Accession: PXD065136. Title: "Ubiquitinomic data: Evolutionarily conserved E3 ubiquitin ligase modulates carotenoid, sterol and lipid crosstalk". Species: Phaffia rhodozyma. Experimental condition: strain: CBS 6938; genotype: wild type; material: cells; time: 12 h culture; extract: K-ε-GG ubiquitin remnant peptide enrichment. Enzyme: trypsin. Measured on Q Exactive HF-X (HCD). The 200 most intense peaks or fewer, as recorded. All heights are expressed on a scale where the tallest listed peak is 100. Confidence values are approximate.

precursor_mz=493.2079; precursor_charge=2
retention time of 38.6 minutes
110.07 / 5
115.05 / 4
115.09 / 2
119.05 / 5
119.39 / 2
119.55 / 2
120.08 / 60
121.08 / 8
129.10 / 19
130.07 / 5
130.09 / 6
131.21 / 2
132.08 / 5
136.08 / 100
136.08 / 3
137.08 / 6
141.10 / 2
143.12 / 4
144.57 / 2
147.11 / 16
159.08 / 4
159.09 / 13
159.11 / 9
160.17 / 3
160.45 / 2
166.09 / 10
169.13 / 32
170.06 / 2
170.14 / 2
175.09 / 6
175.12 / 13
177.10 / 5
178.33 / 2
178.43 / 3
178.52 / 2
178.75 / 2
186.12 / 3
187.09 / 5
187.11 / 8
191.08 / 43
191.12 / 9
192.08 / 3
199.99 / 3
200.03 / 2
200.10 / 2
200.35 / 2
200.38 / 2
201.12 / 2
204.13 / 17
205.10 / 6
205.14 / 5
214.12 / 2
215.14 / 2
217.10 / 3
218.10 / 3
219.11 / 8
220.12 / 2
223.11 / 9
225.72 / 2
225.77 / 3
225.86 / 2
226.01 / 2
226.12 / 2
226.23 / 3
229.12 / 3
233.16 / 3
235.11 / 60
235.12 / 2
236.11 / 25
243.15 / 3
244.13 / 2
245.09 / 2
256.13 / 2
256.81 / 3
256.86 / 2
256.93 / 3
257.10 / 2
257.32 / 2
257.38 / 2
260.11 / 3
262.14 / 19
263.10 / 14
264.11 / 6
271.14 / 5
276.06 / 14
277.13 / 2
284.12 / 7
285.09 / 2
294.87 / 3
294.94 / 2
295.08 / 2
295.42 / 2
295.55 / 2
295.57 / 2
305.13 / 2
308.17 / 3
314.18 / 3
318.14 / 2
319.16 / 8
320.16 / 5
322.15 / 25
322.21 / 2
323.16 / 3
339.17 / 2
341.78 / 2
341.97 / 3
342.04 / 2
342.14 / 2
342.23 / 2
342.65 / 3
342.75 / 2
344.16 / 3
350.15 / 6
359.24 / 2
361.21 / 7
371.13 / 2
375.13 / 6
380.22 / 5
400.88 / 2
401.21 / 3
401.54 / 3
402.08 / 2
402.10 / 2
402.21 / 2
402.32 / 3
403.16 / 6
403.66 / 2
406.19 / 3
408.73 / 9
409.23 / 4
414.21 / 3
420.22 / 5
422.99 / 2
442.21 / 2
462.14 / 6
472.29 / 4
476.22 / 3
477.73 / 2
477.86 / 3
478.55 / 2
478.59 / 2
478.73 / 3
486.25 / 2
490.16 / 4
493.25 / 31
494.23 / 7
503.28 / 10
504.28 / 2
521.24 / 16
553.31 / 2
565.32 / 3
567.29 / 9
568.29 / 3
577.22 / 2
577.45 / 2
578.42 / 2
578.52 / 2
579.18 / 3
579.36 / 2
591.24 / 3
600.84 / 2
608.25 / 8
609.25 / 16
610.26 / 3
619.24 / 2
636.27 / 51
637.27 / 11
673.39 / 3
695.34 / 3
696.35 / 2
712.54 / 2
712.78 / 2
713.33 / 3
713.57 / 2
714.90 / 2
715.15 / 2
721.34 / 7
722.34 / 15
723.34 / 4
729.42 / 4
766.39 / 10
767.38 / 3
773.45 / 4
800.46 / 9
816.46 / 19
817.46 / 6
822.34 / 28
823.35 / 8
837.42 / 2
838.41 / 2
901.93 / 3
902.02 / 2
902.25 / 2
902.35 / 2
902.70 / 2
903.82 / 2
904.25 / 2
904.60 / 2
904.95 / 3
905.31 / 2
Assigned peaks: 147.11 [y1 +K]; 262.14 [y2 +D]; 361.21 [y3 +V]; 521.24 [y4 +C(+57.02)]; 636.27 [y5 +D]; 822.34 [y6 +W]; 350.15 [b2 +YW]; 129.10 [y1-H2O]; 130.09 [y1-NH3]; 244.13 [y2-H2O]; 619.24 [y5-NH3]; 403.16 [y6-NH3++]; 322.15 [a2]; 375.13 [int(DC(+57.02)V)]; 462.14 [int(WDC(+57.02))]; 490.16 [int(DC(+57.02)VD)]; 136.08 [Imm-Y]; 159.09 [Imm-W]; 137.08 [Imm-Y M+1]; 323.16 [a2 M+1]; 403.66 [y6-NH3++ M+1]; 637.27 [y5 M+1]; 823.35 [y6 M+1]
Call: YWDC(+57.02)VDK (0.99)
Error: +0.1 ppm | Explained intensity: 28% | Cleavages seen: 6 of 6 | From protein: Acetyl-coenzyme A synthetase (A0A0F7SUN2) | Residues: 354-360
Likely also present: FAAQFASSR (2+), giving 175.12 [y1]; 219.11 [b2]; 420.22 [y4]; 567.29 [y5]; 695.34 [y6]; 766.39 [y7]; 837.42 [y8]